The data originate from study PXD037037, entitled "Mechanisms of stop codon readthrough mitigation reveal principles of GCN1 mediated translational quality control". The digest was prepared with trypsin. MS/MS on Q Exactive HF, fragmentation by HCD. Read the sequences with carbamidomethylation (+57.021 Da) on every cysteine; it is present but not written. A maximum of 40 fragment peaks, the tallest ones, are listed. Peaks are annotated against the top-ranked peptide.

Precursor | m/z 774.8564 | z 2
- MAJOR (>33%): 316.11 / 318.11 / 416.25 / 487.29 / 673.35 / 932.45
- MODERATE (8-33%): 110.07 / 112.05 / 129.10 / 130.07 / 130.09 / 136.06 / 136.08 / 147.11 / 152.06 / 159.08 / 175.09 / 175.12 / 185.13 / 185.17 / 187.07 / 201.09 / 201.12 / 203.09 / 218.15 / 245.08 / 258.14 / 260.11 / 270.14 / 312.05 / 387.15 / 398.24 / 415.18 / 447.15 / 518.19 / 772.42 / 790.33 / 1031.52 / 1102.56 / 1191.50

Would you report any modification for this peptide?
None to report.

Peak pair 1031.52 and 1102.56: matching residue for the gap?
The gap amounts to 71.04; the matching residue is alanine (A) at residue mass 71.04.

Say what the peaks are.
y1 +K 147.11
y2 +A 218.15
y4 +PT 416.25
y5 +A 487.29
y7 +GE 673.35
y8 +V 772.42
y9 +C 932.45
y10 +V 1031.52
y11 +A 1102.56
b2 +MA 203.09
b3 +D 318.11
b4 +E 447.15
b5 +A 518.19
y1-H2O 129.10
y1-NH3 130.09
y2-NH3 201.12
y4-H2O 398.24
a2 175.09
AD-CO internal 159.08
AD internal 187.07
EA internal 201.09
DE internal 245.08
VC internal 260.11
APT internal 270.14
ADE internal 316.11
DEAV internal 415.18

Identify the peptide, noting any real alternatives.
MADEAVCVGEAPTAK [confident]

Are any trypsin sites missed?
Count: 0.

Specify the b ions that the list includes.
b2, b3, b4 and b5.

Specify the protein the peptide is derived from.
Propionyl-CoA carboxylase alpha chain, mitochondrial (pcca-1, Q19842, Caenorhabditis elegans), residues 91 to 105.

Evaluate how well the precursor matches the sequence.
Error in ppm: +1.5 (calculated m/z 774.8553).